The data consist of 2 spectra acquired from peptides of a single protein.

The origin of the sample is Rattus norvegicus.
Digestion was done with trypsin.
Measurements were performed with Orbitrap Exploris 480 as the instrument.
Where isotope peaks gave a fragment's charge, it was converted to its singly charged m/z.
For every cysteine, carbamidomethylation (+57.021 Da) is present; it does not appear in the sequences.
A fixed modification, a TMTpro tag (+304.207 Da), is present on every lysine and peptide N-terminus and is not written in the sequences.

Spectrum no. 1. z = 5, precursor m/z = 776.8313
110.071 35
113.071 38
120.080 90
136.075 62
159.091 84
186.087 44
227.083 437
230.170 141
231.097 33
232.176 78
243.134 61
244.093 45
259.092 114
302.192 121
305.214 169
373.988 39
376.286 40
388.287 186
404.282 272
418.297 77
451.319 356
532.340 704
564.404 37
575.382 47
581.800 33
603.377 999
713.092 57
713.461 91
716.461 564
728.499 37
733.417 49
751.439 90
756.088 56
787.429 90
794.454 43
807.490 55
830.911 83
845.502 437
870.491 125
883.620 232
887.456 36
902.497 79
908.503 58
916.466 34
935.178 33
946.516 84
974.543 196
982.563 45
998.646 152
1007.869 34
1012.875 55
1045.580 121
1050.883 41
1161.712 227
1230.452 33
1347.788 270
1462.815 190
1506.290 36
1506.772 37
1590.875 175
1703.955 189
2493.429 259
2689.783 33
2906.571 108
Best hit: VQALEEANNDLENKIQDWYDKK, confident
Fragment annotation:
* 136.075 = imm Y
* 159.091 = imm W
* 186.087 = internal-AN
* 231.097 = internal-EE-CO
* 243.134 = internal-LE
* 244.093 = internal-EN
* 259.092 = internal-EE
* 305.214 = intact tag
* 376.286 = a1+
* 404.282 = b1+
* 451.319 = y1+
* 532.340 = b2+
* 575.382 = a3+
* 603.377 = b3+
* 716.461 = b4+
* 787.429 = y7-NH3++
* 845.502 = b5+
* 883.620 = y2+
* 974.543 = b6+
* 998.646 = y3+
* 1045.580 = b7+
* 1161.712 = y4+
* 1347.788 = y5+
* 1462.815 = y6+
* 1590.875 = y7+
* 1703.955 = y8+
* 2906.571 = y16+

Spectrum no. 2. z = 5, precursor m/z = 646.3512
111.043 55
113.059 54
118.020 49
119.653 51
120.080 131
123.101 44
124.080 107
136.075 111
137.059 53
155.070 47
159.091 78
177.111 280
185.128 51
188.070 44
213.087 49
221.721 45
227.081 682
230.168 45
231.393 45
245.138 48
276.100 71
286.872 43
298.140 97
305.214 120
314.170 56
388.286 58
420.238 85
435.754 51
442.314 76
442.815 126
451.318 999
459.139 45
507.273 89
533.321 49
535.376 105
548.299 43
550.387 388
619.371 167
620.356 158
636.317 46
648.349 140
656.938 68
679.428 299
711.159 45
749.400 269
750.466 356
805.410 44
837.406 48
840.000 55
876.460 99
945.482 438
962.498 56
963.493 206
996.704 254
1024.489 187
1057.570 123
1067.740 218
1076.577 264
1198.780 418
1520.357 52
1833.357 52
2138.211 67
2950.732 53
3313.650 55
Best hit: SDLEM[Oxidation]QYETLQEELMALKK, confident
Fragment annotation:
* 136.075 = imm Y
* 305.214 = intact tag
* 442.314 = y2++
* 451.318 = y1+
* 507.273 = b2+
* 620.356 = b3+
* 749.400 = b4+
* 996.704 = y3+
* 1024.489 = b6+
* 1067.740 = y4+
* 1076.577 = precursor+++
* 1198.780 = y5+

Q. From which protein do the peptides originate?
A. Keratin, type I cytoskeletal 9 (KRT9, P35527, Homo sapiens).

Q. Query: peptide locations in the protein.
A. VQALEEANNDLENKIQDWYDKK (171-192), SDLEMQYETLQEELMALKK (272-290).

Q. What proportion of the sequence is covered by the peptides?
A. The protein has 623 residues and they cover 41 of them (7%).